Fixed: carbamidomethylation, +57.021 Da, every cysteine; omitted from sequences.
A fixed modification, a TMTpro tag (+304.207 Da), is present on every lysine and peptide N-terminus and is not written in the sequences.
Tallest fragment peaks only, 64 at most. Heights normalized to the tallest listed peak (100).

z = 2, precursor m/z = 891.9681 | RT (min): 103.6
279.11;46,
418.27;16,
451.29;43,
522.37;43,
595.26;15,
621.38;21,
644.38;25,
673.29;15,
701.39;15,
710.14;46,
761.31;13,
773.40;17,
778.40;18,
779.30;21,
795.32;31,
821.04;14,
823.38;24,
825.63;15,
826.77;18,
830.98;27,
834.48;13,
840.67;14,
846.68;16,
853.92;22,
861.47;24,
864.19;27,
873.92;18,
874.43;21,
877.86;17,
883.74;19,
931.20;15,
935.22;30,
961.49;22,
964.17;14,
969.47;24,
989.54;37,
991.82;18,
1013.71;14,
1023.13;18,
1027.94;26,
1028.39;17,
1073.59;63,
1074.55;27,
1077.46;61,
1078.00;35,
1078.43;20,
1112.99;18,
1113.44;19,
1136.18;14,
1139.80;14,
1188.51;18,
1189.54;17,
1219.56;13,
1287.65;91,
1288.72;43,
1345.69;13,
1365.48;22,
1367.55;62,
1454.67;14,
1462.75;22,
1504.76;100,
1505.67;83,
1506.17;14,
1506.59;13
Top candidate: LSQEVVLDVGCPY
Reliability: almost certain
Mods: only the fixed ones | Monoisotopic mass: 1781.9194 Da | Mass error: +1.2 ppm | Matched intensity: 37% | Bond coverage: 7 of 12 | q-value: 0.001 | Source protein: Alpha-mannosidase 2C1 (MAN2C1, I0FGW0) | Residues: 783-795 | Taxon: Macaca mulatta | Observed mass: 1781.922 Da | Termini: one end was not made by the enzyme | Residues whose order the peaks leave open: S2-V5, G10-C11, P12-Y13
Matched peaks: {"y2": 279.11, "y5": 595.26, "y6": 710.14, "y7": 823.38, "y12": 1365.48, "b1": 418.27, "b5": 861.47, "b7": 1073.59, "b8": 1188.51, "b9": 1287.65, "b11": 1504.76, "b7 isotope": 1074.55, "b8 isotope": 1189.54, "b9 isotope": 1288.72, "b11 isotope": 1505.67}

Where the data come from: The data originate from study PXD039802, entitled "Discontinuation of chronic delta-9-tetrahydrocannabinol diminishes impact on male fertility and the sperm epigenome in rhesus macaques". This one is from Macaca mulatta. Sample conditions: run type: fraction series; material: seminal fluid; mixed conditions: pre-THC, moderate THC, heavy THC and post-discontinuation samples plus pooled reference. Digest: trypsin. The instrument was Orbitrap Fusion. Expect fragment mass errors of up to 0.5 m/z.